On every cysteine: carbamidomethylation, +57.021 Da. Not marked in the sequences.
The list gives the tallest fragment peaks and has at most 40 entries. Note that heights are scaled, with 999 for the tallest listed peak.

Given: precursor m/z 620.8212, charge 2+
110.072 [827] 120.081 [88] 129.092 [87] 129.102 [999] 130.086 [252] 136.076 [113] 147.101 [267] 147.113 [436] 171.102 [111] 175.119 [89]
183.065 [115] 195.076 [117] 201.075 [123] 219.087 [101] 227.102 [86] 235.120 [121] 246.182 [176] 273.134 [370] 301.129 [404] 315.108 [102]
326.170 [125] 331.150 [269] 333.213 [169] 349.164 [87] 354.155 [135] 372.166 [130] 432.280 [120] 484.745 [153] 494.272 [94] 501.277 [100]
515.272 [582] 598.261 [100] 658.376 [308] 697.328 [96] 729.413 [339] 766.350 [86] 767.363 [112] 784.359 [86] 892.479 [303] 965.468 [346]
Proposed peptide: NPHYAPEVSVK
Confidence: very strong, 99%
Modifications: none
Chemical formula: C56H85N15O17
Monoisotopic mass: 1239.6248 Da
Precursor error: +2.5 ppm
Matched intensity: 73%
Backbone bonds with an ion: 8 of 10
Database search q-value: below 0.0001
Organism: Chlamydomonas reinhardtii
Precursor neutral mass: 1239.628 Da
Order not fixed by the main ion series: N1-P2, P6-E7
Identified fragments:
110.072 [827] [immonium H] 120.081 [88] [unassigned] 129.092 [87] [unassigned] 129.102 [999] [y1-H2O] 130.086 [252] [y1-NH3] 136.076 [113] [immonium Y] 147.101 [267] [unassigned] 147.113 [436] [y1] 171.102 [111] [unassigned] 175.119 [89] [unassigned]
183.065 [115] [unassigned] 195.076 [117] [b2-NH3] 201.075 [123] [unassigned] 219.087 [101] [unassigned] 227.102 [86] [internal PE] 235.120 [121] [internal PH] 246.182 [176] [y2] 273.134 [370] [internal HY-CO] 301.129 [404] [internal HY] 315.108 [102] [unassigned]
326.170 [125] [internal PEV] 331.150 [269] [b3-H2O] 333.213 [169] [y3] 349.164 [87] [b3] 354.155 [135] [unassigned] 372.166 [130] [internal HYA] 432.280 [120] [y4] 484.745 [153] [unassigned] 494.272 [94] [unassigned] 501.277 [100] [unassigned]
515.272 [582] [y9++] 598.261 [100] [unassigned] 658.376 [308] [y6] 697.328 [96] [unassigned] 729.413 [339] [y7] 766.350 [86] [unassigned] 767.363 [112] [unassigned] 784.359 [86] [unassigned] 892.479 [303] [y8] 965.468 [346] [unassigned]

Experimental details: Material from Chlamydomonas reinhardtii was analysed. Sample details: strain: 21gr (CC-1690, mt+); genotype: wild type; material: cilia. The digest was prepared with trypsin. Setup: Q Exactive HF, HCD.